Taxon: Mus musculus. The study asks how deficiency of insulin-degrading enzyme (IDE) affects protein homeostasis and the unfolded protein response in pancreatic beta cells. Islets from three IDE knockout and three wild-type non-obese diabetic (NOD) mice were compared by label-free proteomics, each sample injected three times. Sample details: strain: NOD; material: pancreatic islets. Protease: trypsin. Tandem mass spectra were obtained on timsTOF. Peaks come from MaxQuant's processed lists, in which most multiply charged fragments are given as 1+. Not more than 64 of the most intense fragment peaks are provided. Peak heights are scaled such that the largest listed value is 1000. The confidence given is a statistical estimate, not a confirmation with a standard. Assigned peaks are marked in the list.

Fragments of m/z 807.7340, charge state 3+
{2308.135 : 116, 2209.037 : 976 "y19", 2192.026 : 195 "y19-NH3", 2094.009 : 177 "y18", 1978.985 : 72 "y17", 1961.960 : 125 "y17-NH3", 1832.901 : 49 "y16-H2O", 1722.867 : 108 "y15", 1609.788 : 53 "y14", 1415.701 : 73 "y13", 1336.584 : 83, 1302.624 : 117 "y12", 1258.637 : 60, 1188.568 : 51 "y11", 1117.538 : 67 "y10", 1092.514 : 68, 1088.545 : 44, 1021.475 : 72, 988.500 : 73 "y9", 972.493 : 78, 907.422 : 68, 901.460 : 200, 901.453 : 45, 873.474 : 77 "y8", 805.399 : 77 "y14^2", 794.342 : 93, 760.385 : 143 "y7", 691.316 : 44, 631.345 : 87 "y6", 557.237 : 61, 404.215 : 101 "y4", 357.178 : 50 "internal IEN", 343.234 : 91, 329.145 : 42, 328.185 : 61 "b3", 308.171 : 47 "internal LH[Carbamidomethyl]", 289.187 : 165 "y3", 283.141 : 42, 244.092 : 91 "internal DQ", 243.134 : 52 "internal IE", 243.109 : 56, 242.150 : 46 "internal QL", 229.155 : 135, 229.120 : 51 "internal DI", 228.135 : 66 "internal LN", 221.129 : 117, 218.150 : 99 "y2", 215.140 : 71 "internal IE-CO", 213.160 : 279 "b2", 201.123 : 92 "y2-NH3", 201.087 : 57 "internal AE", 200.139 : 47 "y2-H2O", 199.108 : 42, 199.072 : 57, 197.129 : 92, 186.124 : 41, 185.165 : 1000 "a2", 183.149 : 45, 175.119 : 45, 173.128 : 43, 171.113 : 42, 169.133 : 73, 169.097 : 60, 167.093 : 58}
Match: LVDDQQLH[Carbamidomethyl]LNAEDIENLDAAK (favoured, 75%) or anything else (outside chance, 25%)
Neutral mass: 2420.180 Da